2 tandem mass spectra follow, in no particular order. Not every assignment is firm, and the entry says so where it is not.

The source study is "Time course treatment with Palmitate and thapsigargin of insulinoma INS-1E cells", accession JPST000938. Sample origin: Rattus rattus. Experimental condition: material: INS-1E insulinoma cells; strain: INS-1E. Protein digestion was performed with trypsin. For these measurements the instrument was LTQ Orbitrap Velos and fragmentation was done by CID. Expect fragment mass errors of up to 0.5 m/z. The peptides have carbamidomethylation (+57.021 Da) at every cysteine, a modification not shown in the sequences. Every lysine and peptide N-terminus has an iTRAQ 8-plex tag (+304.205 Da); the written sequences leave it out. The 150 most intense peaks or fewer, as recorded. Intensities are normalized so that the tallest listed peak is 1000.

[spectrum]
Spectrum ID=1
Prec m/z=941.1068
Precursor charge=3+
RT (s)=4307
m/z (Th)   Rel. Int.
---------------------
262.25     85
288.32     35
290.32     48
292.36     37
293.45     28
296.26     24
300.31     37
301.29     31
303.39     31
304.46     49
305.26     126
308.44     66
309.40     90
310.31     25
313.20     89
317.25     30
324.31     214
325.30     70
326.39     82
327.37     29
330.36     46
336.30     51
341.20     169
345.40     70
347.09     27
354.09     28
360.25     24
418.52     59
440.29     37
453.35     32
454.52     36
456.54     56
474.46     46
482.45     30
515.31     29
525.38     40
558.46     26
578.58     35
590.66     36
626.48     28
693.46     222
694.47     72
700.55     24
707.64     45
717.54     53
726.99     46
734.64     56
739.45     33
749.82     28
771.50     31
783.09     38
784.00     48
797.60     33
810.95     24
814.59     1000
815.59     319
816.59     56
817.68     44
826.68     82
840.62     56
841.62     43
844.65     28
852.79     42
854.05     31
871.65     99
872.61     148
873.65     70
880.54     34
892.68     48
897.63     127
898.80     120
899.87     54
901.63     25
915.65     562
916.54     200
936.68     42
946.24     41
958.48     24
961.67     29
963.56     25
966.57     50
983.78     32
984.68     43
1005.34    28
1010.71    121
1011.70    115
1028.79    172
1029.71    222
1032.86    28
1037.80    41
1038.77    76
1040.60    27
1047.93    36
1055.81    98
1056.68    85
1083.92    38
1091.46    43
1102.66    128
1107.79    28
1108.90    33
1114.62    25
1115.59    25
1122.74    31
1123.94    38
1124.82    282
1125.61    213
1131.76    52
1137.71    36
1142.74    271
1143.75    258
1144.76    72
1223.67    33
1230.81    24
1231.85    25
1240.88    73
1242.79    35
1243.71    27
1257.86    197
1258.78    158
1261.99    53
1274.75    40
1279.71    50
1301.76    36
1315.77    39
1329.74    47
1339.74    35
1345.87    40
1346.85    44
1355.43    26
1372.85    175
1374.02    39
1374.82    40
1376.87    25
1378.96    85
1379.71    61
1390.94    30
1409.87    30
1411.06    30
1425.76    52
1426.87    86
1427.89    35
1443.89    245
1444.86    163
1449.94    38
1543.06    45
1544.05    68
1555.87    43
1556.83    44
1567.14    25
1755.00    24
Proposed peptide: none found

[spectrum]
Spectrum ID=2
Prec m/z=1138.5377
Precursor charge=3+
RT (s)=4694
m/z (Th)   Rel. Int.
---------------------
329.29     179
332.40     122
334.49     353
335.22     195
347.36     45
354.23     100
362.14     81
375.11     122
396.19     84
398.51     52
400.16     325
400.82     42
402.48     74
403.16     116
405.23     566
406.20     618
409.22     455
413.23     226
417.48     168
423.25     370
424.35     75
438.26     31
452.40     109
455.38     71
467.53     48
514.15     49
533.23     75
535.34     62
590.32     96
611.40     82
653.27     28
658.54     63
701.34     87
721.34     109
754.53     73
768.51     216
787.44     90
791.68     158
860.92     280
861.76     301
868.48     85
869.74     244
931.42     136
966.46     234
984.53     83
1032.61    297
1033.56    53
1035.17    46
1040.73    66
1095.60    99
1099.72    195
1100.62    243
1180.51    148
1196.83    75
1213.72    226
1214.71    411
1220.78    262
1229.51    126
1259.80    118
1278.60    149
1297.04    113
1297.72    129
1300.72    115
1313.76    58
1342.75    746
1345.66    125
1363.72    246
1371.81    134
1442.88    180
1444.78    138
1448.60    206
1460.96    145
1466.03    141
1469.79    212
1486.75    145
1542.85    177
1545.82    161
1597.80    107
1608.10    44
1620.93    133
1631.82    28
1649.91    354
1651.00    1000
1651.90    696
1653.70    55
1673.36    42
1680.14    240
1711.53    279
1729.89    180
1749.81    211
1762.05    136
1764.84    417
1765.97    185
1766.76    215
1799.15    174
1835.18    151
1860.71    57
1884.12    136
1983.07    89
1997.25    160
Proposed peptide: FW[+31.9898]EVISDEHGIDPSGNYVGDSDLQLER [35%]; else something unlisted [65%]
What each peak is:
417.48 → y3
452.40 → b1
658.54 → y5
1032.61 → y9
1033.56 → y9 13C
1213.72 → b7
1342.75 → b8
1363.72 → y25-H2O(2+)
1649.91 → y15 or b11
1764.84 → y16 or b12